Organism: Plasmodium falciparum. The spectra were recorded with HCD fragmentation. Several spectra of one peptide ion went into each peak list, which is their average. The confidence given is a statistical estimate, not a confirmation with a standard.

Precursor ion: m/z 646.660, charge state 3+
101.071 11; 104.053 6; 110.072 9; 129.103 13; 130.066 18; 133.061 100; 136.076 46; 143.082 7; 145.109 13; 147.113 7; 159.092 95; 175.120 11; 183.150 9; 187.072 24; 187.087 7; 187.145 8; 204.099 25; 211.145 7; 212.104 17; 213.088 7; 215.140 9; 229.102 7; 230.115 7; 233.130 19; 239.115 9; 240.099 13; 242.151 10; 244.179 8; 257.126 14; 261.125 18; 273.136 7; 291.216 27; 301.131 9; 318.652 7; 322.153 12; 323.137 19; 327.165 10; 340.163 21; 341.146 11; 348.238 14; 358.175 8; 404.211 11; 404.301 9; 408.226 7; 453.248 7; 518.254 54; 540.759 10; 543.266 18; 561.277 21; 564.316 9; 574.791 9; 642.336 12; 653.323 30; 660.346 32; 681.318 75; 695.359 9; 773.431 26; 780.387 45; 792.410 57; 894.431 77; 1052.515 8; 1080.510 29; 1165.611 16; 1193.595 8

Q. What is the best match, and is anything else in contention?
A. [+144.1021]-VC[+57.0215]NYVNWIQQTIAAN, 0.99

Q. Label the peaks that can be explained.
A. y1 +N = 133.061, y2 +A = 204.099, b1 +[+144.1021]-V = 244.179, b2 +C[+57.0215] = 404.211, b3 +N = 518.254, b4 +Y = 681.318, b5 +V = 780.387, b6 +N = 894.431, b7 +W = 1080.510, b8 +I = 1193.595, y2-NH3 = 187.072, y3-H2O = 257.126, a4 = 653.323, a7 = 1052.515, a8 = 1165.611, int AA = 143.082, int TI-CO = 187.145, int QT-H2O = 212.104, int TI = 215.140, int QT = 230.115, int IQ = 242.151, int NW-CO = 273.136, int NW = 301.131, int QQT-H2O = 340.163, int QQT = 358.175, Imm-Q = 101.071, Imm-Y = 136.076, Imm-W = 159.092, whole tag = 145.109

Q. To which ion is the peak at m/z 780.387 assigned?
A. m/z 780.387 is due to b5, that is, the first 5 residues (VCNYV), charge 1+.